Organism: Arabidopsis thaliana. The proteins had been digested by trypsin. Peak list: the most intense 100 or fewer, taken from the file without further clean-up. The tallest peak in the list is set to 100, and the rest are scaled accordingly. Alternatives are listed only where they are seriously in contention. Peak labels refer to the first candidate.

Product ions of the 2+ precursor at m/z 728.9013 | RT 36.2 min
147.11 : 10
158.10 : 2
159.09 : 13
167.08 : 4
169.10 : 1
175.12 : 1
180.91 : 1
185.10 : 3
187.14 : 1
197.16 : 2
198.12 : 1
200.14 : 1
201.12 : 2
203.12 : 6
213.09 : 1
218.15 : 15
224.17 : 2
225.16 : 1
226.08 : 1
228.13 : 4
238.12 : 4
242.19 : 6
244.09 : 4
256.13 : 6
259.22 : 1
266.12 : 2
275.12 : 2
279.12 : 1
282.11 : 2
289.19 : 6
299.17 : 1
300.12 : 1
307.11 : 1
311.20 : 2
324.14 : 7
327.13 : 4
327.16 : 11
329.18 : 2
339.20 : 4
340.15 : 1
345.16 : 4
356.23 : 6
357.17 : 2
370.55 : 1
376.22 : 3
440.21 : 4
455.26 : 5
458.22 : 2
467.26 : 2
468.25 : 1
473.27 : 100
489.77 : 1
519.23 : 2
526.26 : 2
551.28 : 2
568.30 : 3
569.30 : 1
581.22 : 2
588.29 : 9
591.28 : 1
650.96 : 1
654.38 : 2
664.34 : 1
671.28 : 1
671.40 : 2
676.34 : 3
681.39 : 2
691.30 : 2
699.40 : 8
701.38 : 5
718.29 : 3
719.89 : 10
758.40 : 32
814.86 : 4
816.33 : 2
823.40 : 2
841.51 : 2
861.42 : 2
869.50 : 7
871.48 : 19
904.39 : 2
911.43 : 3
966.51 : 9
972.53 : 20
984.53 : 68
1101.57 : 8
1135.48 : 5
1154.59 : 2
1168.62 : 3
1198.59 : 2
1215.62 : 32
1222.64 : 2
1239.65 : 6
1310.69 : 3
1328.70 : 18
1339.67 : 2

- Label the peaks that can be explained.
  147.11 y1 +K, 218.15 y2 +A, 289.19 y3 +A, 376.22 y4 +S, 473.27 y5 +P, 588.29 y6 +D, 701.38 y7 +L, 758.40 y8 +G, 871.48 y9 +I, 972.53 y10 +T, 1101.57 y11 +E, 551.28 y11²⁺, 1215.62 y12 +N, 1328.70 y13 +L, 242.19 b2 +KL, 356.23 b3 +N, 699.40 b6 +ETI, 869.50 b8 +GL, 984.53 b9 +D, 1168.62 b11 +PS, 1239.65 b12 +A, 1310.69 b13 +A, 200.14 y2-H2O, 201.12 y2-NH3, 455.26 y5-H2O, 1198.59 y12-NH3, 224.17 b2-H2O, 225.16 b2-NH3, 339.20 b3-NH3, 467.26 b4-H2O, 468.25 b4-NH3, 568.30 b5-H2O, 569.30 b5-NH3, 681.39 b6-H2O, 671.40 a6, 841.51 a8, 719.89 p-H2O²⁺, 213.09 int(DP), 226.08 int(NE-H2O), 228.13 int(LN), 238.12 int(PSA-H2O), 244.09 int(NE), 256.13 int(PSA), 282.11 int(DPS-H2O), 300.12 int(DPS), 327.16 int(PSAA), 357.17 int(LNE), 458.22 int(LNET)

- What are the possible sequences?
  KLNETIGLDPSAAK
Probability correct: 0.99

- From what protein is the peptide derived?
  Alpha,alpha-trehalose-phosphate synthase [UDP-forming] 5 (TPS5, O23617), residues 459 to 472.